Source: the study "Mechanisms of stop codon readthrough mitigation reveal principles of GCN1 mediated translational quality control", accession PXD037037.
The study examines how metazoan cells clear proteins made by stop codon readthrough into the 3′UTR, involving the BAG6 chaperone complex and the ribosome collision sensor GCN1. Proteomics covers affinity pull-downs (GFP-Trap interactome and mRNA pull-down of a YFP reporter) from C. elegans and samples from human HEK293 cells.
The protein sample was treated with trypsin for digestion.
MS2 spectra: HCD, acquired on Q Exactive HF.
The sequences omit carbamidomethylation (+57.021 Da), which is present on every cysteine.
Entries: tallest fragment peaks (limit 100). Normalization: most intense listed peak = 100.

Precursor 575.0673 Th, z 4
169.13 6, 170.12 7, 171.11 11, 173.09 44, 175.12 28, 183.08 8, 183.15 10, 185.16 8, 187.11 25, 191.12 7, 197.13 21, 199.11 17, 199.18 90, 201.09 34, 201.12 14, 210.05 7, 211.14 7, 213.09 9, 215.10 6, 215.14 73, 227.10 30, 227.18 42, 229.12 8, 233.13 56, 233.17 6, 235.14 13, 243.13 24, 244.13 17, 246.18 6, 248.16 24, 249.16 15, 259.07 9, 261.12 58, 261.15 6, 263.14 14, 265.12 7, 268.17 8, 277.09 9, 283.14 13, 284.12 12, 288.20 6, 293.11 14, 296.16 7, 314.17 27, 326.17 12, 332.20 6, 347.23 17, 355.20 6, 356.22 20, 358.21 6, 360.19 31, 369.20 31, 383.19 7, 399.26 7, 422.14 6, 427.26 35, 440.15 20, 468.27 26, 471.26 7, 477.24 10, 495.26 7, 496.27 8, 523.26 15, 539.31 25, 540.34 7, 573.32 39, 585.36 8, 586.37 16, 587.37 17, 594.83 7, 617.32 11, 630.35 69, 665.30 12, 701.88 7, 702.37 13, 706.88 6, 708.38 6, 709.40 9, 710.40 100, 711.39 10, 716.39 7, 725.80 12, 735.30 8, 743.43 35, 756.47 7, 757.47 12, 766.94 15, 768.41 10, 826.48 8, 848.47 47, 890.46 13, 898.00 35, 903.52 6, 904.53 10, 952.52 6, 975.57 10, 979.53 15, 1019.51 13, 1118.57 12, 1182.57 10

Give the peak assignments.
175.12 is y1, 369.20 is y3, 468.27 is y4, 539.31 is y5, 709.40 is y7, 710.40 is y13²⁺, 766.94 is y14²⁺, 848.47 is y15²⁺, 898.00 is y16²⁺, 979.53 is y17²⁺, 243.13 is b2, 708.38 is b19³⁺, 701.88 is y13-NH3²⁺, 215.14 is a2, 360.19 is internal PYV, 523.26 is internal PYVY

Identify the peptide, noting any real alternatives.
EIPYVYIPSREQLGLAVGHR
Probability: 0.99

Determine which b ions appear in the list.
b2 and b19.

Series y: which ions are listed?
y1, y3, y4, y5, y7, y13, y14, y15, y16 and y17.